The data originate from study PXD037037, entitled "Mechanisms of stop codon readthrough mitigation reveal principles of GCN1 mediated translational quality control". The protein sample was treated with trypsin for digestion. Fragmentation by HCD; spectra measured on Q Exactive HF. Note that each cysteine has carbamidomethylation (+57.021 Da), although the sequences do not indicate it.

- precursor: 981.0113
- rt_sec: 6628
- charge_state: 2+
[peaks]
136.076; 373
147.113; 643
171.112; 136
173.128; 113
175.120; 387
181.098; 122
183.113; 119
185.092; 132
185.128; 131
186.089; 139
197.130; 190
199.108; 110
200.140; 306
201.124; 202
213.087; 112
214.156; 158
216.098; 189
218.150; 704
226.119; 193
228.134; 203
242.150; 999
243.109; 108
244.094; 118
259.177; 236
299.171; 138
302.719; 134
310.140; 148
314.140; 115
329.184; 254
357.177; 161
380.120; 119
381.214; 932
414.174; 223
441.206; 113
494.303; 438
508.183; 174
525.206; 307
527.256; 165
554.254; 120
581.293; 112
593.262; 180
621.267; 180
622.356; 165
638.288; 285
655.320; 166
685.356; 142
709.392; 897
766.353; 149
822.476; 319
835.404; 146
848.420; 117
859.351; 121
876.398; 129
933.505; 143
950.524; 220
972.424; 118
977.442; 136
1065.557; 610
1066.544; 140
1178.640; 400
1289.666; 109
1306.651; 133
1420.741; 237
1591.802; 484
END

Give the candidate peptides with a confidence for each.
GAIQGNNQIDQISQIYAK
Posterior probability: 99%

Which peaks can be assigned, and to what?
136.076 imm. Y
147.113 y1+
185.128 internal AI
186.089 internal QG
200.140 y2-H2O+
201.124 y2-NH3+
214.156 a3+
216.098 internal SQ
218.150 y2+
242.150 b3+
243.109 internal NQ
244.094 internal DQ
299.171 internal IQG
329.184 internal QIS
357.177 internal QID
381.214 y3+
414.174 internal QGNN
494.303 y4+
622.356 y5+
638.288 b7-NH3+
655.320 b7+
709.392 y6+
766.353 b8-NH3+
822.476 y7+
933.505 y8-NH3+
950.524 y8+
1065.557 y9+
1178.640 y10+
1289.666 y11-NH3+
1420.741 y12+
1591.802 y14+

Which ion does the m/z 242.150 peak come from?
What appears at m/z 242.150 is b3+, namely the first 3 residues (GAI), charge 1+.

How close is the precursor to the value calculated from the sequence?
Theoretical m/z = 981.0080, thus error = +3.4 ppm.

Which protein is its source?
Endoplasmic reticulum lectin 1 (CELE_Y105E8A.2, Q9NF22, Caenorhabditis elegans), residues 406 to 423.

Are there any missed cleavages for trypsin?
No.